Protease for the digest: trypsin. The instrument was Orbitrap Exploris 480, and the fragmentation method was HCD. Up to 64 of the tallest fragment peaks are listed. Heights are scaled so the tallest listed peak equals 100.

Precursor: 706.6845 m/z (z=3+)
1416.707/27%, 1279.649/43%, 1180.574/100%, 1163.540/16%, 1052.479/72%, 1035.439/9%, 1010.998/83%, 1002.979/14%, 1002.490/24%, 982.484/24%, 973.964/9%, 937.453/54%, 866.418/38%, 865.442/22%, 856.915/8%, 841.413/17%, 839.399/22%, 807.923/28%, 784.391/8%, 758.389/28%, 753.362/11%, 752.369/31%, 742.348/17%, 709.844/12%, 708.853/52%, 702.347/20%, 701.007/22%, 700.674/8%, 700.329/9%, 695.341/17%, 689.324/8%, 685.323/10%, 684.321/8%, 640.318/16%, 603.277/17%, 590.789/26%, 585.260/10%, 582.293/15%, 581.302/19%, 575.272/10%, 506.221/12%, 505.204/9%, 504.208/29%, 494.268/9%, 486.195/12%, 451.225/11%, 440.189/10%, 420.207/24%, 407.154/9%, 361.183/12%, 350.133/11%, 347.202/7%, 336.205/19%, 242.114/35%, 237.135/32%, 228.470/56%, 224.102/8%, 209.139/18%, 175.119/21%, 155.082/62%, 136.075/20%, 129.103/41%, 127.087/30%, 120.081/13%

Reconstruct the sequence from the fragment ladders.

Given a precursor m/z of 706.6845 and a charge of 3+, the neutral mass equals 2117.032 Da.

y series, C-terminal end first, starting from the mass of water plus a proton (19.018):
y1 175.119: +156.101 = R
y3 347.202: +172.083 = perhaps A + T (order unknown)
y4 494.268: +147.066 = F
y5 581.302: +87.034 = S
y6 695.341: +114.039 = N
y7 752.369: +57.028 = G
y8 866.418: +114.049 = N
y9 937.453: +71.035 = A
y10 1052.479: +115.026 = D
y11 1180.574: +128.095 = K
y12 1279.649: +99.075 = V
y13 1416.707: +137.058 = H
Whole peptide (MH+) minus the last y ion: 701.33 = a stretch of undetermined residues

b ladder (N-terminus first), start = proton (1.007):
b2 155.082: +154.075 = perhaps G + P (order unknown)
b3 242.114: +87.032 = S
b5 504.208: +262.094 = perhaps D + F, or M + M (order unknown)
b6 603.277: +99.069 = V
b7 702.347: +99.070 = V
b8 839.399: +137.052 = H

Result: [154.075 Da]S[262.094 Da]VVHVKDANGNSF[172.083 Da]R, incomplete where a mass is shown.

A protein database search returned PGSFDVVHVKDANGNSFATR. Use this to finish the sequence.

Gap 154.075 -> PG (154.074)
Gap 262.094 -> FD (262.095)
Gap 172.083 -> AT (172.085)
Calculated mass 2117.029 Da; observed 2117.032 Da.

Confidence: 99%
Marked peaks:
- imm. F, 120.081
- a2, 127.087
- b2, 155.082
- y1, 175.119
- VH-CO internal, 209.139
- b3-H2O, 224.102
- VH internal, 237.135
- b3, 242.114
- VVH internal, 336.205
- y3, 347.202
- SFD internal, 350.133
- GSFD internal, 407.154
- b8++, 420.207
- b5-H2O, 486.195
- y4, 494.268
- b5, 504.208
- y5, 581.302
- b11-H2O++, 582.293
- b6-H2O, 585.260
- y11++, 590.789
- b6, 603.277
- y12++, 640.318
- y6, 695.341
- precursor-H2O+++, 700.674
- precursor-NH3+++, 701.007
- b7, 702.347
- y13++, 708.853
- y7, 752.369
- y14++, 758.389
- y15++, 807.923
- b8, 839.399
- y16-NH3++, 856.915
- y16++, 865.442
- y8, 866.418
- y9, 937.453
- y18-NH3++, 973.964
- y18++, 982.484
- y19-NH3++, 1002.490
- y19++, 1010.998
- y10-NH3, 1035.439
- y10, 1052.479
- y11-NH3, 1163.540
- y11, 1180.574
- y12, 1279.649
- y13, 1416.707